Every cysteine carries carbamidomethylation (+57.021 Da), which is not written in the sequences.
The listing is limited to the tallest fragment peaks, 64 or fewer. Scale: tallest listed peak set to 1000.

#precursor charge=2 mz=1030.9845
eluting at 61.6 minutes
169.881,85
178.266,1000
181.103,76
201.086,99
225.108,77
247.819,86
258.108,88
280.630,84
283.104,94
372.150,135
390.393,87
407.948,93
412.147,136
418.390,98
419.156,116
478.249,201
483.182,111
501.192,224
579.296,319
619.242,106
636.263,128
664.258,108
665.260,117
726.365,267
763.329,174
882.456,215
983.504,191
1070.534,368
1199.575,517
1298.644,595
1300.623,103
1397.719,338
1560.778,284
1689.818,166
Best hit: GDAGAEYVVESTGVFTTTEK
Confidence in the match: 99%
Modifications: none
Calculated mass: 2059.9586 Da
Matched intensity: 67%
Backbone bonds with an ion: 11 of 19
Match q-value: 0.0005
Observed mass: 2059.954 Da
Order not shown by the fragments: G1-A5, G13-V14, T17-K20
Marked peaks:
169.881,85 ?
178.266,1000 ?
181.103,76 ?
201.086,99 AE internal
225.108,77 ?
247.819,86 ?
258.108,88 GAE internal
280.630,84 ?
283.104,94 b4-H2O
372.150,135 b5
390.393,87 ?
407.948,93 ?
412.147,136 ?
418.390,98 ?
419.156,116 ?
478.249,201 y4
483.182,111 b6-H2O
501.192,224 b6
579.296,319 y5
619.242,106 ?
636.263,128 a7
664.258,108 b7
665.260,117 ?
726.365,267 y6
763.329,174 b8
882.456,215 y8
983.504,191 y9
1070.534,368 y10
1199.575,517 y11
1298.644,595 y12
1300.623,103 ?
1397.719,338 y13
1560.778,284 y14
1689.818,166 y15

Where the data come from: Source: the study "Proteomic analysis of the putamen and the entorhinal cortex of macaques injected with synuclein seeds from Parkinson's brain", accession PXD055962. Conditions of this sample: organism: Papio (baboon). The digest was prepared with trypsin. Setup: Orbitrap Fusion Lumos, HCD.